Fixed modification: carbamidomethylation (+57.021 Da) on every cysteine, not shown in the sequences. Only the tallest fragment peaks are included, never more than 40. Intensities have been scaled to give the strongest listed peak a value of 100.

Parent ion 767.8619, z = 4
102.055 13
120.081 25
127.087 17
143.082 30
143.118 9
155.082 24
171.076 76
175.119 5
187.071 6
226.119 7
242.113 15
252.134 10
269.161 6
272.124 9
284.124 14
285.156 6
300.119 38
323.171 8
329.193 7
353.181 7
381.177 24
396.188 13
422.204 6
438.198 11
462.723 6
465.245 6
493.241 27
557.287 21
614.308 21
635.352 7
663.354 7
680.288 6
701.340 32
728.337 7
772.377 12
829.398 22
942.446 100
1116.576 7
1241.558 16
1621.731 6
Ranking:
- GLP[+15.9949]GPPGAP[+15.9949]GPQGFQGPP[+15.9949]GEPGEP[+15.9949]GASGPMGPR | 20%
- GLPGP[+15.9949]PGAP[+15.9949]GPQGFQGPPGEP[+15.9949]GEP[+15.9949]GASGPMGPR | 5%
- other | 75%
Too few site-determining ions to place the modification firmly.
Measured neutral mass: 3067.418 Da
Interpreted peaks, assuming the first: 102.055 -> imm(E) | 120.081 -> imm(F) | 127.087 -> internal GP-CO | 143.082 -> internal P[+15.9949]G-CO | 143.118 -> a2 | 155.082 -> internal GP | 171.076 -> internal P[+15.9949]G | 175.119 -> y1 | 187.071 -> internal GE | 226.119 -> internal PQ | 242.113 -> internal GAP[+15.9949] | 252.134 -> internal GPP | 284.124 -> internal GEP | 300.119 -> internal P[+15.9949]GE | 323.171 -> b4-H2O | 329.193 -> y3 | 396.188 -> internal P[+15.9949]GPQ | 422.204 -> internal P[+15.9949]GPPG | 462.723 -> y10-H2O²⁺ | 493.241 -> internal P[+15.9949]GPPGA | 557.287 -> y5 | 614.308 -> y6 | 701.340 -> y7 | 772.377 -> y8 | 829.398 -> y9 | 942.446 -> y10 | 1621.731 -> y17

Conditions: Sample origin: Equus caballus. Experimental condition: material: superficial digital flexor tendon interfascicular matrix; time: 1-2 years. The digestion used trypsin. MS used: Q Exactive.